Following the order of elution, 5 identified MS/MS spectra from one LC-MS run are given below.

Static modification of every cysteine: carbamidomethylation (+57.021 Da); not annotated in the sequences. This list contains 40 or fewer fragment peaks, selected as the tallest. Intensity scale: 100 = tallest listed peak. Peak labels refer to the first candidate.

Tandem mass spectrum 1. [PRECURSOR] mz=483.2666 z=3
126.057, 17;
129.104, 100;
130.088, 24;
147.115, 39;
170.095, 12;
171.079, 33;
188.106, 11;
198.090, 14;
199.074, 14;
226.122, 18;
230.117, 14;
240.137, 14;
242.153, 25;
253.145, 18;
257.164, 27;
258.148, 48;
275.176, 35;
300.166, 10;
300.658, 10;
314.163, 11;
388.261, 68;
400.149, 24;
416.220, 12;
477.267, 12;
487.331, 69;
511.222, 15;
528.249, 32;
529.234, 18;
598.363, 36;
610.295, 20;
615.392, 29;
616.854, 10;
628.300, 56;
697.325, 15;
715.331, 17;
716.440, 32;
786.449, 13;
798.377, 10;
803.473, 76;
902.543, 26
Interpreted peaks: 147.115 [y1 +K]; 275.176 [y2 +Q]; 388.261 [y3 +L]; 487.331 [y4 +V]; 615.392 [y5 +Q]; 716.440 [y6 +T]; 803.473 [y7 +S]; 902.543 [y8 +V]; 616.854 [y11²⁺ +SDK]; 129.104 [y1-H2O]; 130.088 [y1-NH3]; 257.164 [y2-H2O]; 258.148 [y2-NH3]; 598.363 [y5-NH3]; 786.449 [y7-NH3]; 198.090 [b2-H2O]; 199.074 [b2-NH3]; 400.149 [b4-H2O]; 528.249 [b5-H2O]; 529.234 [b5-NH3]; 628.300 [b6-NH3]; 314.163 [b6-H2O²⁺]; 715.331 [b7-NH3]; 188.106 [a2]; 477.267 [prec-H2O³⁺]; 230.117 [TQ internal]; 242.153 [LQ internal]; 416.220 [VSTQ internal]
Best hit: QSSDKVSTQVLQK (99%)
Share of listed intensity explained: 82%; Protein: Dedicator of cytokinesis protein 8 (DOCK8, Q8NF50); Protein positions: 1344-1356

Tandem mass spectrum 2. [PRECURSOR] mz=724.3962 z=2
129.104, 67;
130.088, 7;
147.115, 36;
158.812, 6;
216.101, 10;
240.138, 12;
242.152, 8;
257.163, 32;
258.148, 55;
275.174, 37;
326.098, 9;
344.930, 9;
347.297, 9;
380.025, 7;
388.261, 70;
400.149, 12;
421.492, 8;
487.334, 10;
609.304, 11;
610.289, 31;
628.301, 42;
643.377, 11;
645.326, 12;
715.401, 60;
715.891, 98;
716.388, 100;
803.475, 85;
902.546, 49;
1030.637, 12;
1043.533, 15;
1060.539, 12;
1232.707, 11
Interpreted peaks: 147.115 [y1 +K]; 275.174 [y2 +Q]; 388.261 [y3 +L]; 487.334 [y4 +V]; 803.475 [y7 +STQ]; 902.546 [y8 +V]; 1030.637 [y9 +K]; 1232.707 [y11 +SD]; 216.101 [b2 +QS]; 645.326 [b6]; 1060.539 [b10]; 129.104 [y1-H2O]; 130.088 [y1-NH3]; 257.163 [y2-H2O]; 258.148 [y2-NH3]; 400.149 [b4-H2O]; 628.301 [b6-NH3]; 715.401 [prec-H2O²⁺]; 715.891 [prec-NH3²⁺]; 242.152 [LQ internal]; 716.388 [prec-NH3²⁺+i]
Best hit: QSSDKVSTQVLQK (99%)
Share of listed intensity explained: 86%; Protein: Dedicator of cytokinesis protein 8 (DOCK8, Q8NF50); Protein positions: 1344-1356

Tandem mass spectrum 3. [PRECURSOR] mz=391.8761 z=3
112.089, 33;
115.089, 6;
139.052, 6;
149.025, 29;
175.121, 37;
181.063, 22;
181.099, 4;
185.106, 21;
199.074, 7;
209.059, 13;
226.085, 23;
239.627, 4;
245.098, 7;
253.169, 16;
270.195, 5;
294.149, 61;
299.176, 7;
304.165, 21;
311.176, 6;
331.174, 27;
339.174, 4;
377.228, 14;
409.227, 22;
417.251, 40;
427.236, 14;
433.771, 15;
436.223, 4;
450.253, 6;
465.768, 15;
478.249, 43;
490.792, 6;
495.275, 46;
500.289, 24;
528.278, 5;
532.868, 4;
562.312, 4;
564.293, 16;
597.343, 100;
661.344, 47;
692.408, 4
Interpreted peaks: 175.121 [y1 +R]; 304.165 [y2 +E]; 417.251 [y3 +I]; 564.293 [y4 +M[+15.9949]]; 661.344 [y5 +P]; 331.174 [y5²⁺]; 409.227 [y6²⁺ +R]; 465.768 [y7²⁺ +L]; 500.289 [y4-CH4SO]; 597.343 [y5-CH4SO]; 299.176 [y5-CH4SO²⁺]; 377.228 [y6-CH4SO²⁺]; 433.771 [y7-CH4SO²⁺]; 226.085 [b2-H2O]; 339.174 [b3-H2O]; 495.275 [b4-H2O]; 112.089 [imm. R-NH3]
Best hit: ENLRPM[+15.9949]IER (99%)
Share of listed intensity explained: 62%; Protein: Dedicator of cytokinesis protein 8 (DOCK8, Q8NF50); Protein positions: 2055-2063

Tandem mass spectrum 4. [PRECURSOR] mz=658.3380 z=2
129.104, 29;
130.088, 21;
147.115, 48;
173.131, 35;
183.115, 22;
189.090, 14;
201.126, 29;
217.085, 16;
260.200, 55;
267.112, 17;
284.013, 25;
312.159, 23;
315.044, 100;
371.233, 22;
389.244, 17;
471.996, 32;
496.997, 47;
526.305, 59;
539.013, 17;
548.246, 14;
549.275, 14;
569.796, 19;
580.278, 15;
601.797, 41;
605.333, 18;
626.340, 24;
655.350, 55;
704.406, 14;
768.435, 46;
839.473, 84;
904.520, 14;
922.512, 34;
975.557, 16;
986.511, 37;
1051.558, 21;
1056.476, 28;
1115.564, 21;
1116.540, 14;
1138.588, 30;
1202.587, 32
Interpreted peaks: 147.115 [y1 +K]; 260.200 [y2 +L]; 389.244 [y3 +E]; 526.305 [y4 +H]; 655.350 [y5 +E]; 768.435 [y6 +L]; 839.473 [y7 +A]; 986.511 [y8 +M[+15.9949]]; 1115.564 [y9 +E]; 1202.587 [y10 +S]; 601.797 [y10²⁺]; 201.126 [b2 +IS]; 548.246 [b5 +EM[+15.9949]A]; 1056.476 [b9]; 129.104 [y1-H2O]; 130.088 [y1-NH3]; 371.233 [y3-H2O]; 922.512 [y8-CH4SO]; 1051.558 [y9-CH4SO]; 549.275 [y9-H2O²⁺]; 1138.588 [y10-CH4SO]; 569.796 [y10-CH4SO²⁺]; 183.115 [b2-H2O]; 312.159 [b3-H2O]; 173.131 [a2]; 626.340 [prec-CH4SO²⁺]; 189.090 [SE-CO internal]; 217.085 [SE internal]; 267.112 [EH internal]
Best hit: ISEM[+15.9949]ALEHELK (99%)
Share of listed intensity explained: 74%; Protein: Dedicator of cytokinesis protein 8 (DOCK8, Q8NF50); Protein positions: 764-774

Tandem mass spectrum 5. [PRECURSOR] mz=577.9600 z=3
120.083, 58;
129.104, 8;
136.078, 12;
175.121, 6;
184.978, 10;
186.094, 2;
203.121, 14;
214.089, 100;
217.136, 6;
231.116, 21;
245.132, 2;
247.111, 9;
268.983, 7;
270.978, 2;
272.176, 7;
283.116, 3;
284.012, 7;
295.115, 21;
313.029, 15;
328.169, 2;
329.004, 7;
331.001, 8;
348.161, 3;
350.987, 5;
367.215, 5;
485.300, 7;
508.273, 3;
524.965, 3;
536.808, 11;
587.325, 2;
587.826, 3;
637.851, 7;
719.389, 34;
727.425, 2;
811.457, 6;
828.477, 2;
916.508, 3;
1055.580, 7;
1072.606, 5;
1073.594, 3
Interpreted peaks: 175.121 [y1 +R]; 272.176 [y2 +P]; 485.300 [y4 +GR]; 727.425 [y6 +LE]; 828.477 [y7 +T]; 1072.606 [y9 +PF]; 536.808 [y9²⁺]; 587.325 [y10²⁺ +T]; 637.851 [y11²⁺ +T]; 719.389 [y12²⁺ +Y]; 295.115 [b2 +FM[+15.9949]]; 811.457 [y7-NH3]; 1055.580 [y9-NH3]; 231.116 [b2-CH4SO]; 217.136 [PF-CO internal]; 245.132 [PF internal]; 120.083 [imm. F]; 136.078 [imm. Y]; 587.826 [y10²⁺+i]
Best hit: FM[+15.9949]YTTPFTLEGRPR (99%)
Share of listed intensity explained: 50%; Protein: Dedicator of cytokinesis protein 8 (DOCK8, Q8NF50); Protein positions: 1893-1906

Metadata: The sample was prepared from Homo sapiens. Digestion protease: trypsin. Fragment ions were generated by HCD.